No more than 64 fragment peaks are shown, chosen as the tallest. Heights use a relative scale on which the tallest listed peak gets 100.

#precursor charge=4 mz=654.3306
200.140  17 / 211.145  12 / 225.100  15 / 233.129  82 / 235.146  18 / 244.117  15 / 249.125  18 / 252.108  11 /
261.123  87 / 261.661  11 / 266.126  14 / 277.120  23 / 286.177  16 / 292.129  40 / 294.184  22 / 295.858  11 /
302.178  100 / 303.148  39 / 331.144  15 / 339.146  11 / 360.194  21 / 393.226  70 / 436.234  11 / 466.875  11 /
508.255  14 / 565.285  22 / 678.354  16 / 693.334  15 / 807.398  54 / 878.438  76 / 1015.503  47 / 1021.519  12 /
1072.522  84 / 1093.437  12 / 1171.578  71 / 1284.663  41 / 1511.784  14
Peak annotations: 393.226 y3 +AFR | 508.255 y4 +D | 678.354 y6 +AV | 807.398 y7 +E | 878.438 y8 +A | 1015.503 y9 +H | 1072.522 y10 +G | 1171.578 y11 +V | 1284.663 y12 +L | 1511.784 y14 +NL | 292.129 b3 +SGF | 225.100 internal SH | 233.129 internal PY-CO | 249.125 internal FE-CO | 252.108 internal HN | 261.123 internal PY | 266.126 internal GHA | 277.120 internal FE | 286.177 internal VVS | 360.194 internal PYV
Assignment: SGFEPYVVSHNLLVGHAEAVDAFR
Certainty: very likely
Theoretical neutral mass: 2613.2976 Da
Matched intensity: 70%
Order taken from the database: S1-F3, E4-H10, N11-L12, A19-V20, A22-R24

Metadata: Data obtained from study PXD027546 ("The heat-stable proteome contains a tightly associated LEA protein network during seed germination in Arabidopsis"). The specimen is from Arabidopsis thaliana. The sample: strain: Col-0; genotype: wild type; extract: heat-stable protein fraction. Peptides were generated by digestion with trypsin. Acquisition details: instrument Q Exactive HF, fragmentation HCD.